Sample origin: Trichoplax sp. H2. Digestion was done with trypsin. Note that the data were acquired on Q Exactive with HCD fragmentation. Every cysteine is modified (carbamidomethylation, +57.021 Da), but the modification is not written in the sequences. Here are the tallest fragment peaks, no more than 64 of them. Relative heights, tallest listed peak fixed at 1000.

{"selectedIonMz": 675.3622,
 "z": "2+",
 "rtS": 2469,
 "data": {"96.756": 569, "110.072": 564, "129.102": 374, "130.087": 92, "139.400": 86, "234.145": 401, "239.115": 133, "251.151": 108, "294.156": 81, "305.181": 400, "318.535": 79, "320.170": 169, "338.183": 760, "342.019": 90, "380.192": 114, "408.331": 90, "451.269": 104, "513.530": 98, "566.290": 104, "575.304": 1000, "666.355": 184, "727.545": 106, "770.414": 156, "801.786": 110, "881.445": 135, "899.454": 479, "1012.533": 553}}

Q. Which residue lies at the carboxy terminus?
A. Lysine (K)

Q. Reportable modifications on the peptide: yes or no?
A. No, nothing to report.

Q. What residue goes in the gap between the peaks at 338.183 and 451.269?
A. For a gap of 113.086, the match is leucine or isoleucine (L/I), with residue mass 113.084.

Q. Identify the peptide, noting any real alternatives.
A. VTHIEGHGTIASK, high

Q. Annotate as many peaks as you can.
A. 234.145: y(2), 305.181: y(3), 770.414: y(8), 899.454: y(9), 1012.533: y(10), 575.304: y(11)^2+, 338.183: b(3), 451.269: b(4), 129.102: y(1)-H2O, 130.087: y(1)-NH3, 881.445: y(9)-H2O, 320.170: b(3)-H2O, 666.355: precursor-H2O^2+, 239.115: int TH, 251.151: int HI, 380.192: int HIE, 110.072: imm(H)